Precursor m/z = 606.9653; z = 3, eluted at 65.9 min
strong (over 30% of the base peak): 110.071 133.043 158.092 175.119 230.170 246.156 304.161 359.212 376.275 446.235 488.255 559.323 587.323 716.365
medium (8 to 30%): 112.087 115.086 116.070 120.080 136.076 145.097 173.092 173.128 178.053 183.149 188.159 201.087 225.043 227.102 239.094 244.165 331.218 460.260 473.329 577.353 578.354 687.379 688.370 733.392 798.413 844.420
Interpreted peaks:
175.12: y1+ +R
246.16: y2+ +A
446.24: y4+ +AE
559.32: y5+ +L
687.38: y6+ +Q
359.21: b1+ +(+229.16)-E
488.26: b2+ +E
587.32: b3+ +V
716.37: b4+ +E
844.42: b5+ +Q
158.09: y1-NH3+
798.41: y7-NH3+
331.22: a1+
460.26: a2+
688.37: a4+
173.09: internal AE-CO
201.09: internal AE
112.09: Imm-R-NH3
133.04: Imm-C(cam)
230.17: whole tag
ID: (+229.16)-EEVEQC(+57.02)QQLAEAR (very high)
Elemental formula: C71[13C]4H124N21[15N]O28S
Theoretical neutral mass: 1817.8781 Da
Error: -2.2 ppm
Matched intensity: 66%
Backbone bonds with an ion: 10 of 12
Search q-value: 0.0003
From protein: FYVE and coiled-coil domain-containing protein 1 (FYCO1, Q9BQS8)
Residues the ladder does not order: C6-Q7, A10-E11

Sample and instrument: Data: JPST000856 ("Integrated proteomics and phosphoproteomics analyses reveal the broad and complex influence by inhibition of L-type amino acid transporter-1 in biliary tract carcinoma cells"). Source organism: Homo sapiens. Sample details: strain: KKU-100; material: biliary tract cancer cells; extract: whole proteome. Peptides were generated by digestion with trypsin. The peptides were measured on Q Exactive.